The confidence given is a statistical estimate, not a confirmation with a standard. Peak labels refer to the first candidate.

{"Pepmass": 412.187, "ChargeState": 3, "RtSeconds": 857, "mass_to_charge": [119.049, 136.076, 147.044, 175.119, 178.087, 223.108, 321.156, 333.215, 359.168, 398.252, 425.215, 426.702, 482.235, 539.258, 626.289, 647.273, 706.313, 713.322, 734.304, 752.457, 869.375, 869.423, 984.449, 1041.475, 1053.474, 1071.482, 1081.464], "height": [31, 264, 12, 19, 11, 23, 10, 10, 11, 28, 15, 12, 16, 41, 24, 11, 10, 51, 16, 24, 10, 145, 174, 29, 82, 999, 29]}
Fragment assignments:
175.119  y1
425.215  y3
482.235  y4
539.258  y5
626.289  y6
713.322  y7
869.423  y8
984.449  y9
1071.482  y10
321.156  y2-NH3
426.702  y8-NH3^2+
1053.474  y10-H2O
223.108  a2
359.168  SDR internal
136.076  Y immonium
Peptide call: YSDRSSGGSYR 0.99
Mods: none | Formula: C50H75N17O20 | Explained intensity: 89% | From protein: Cold-inducible RNA-binding protein (CIRBP, Q14011) | Organism: Homo sapiens | Stretches of unproven order: S9-Y10

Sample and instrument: organism=Homo sapiens. Sample details: material: primary tumor tissue (large intestine); clinical group: colorectal adenocarcinoma; extract: HLA class I peptides (W6/32 immunoprecipitation). A protease was not used on the sample before the peptides were measured. Instrument of acquisition: Orbitrap Ascend.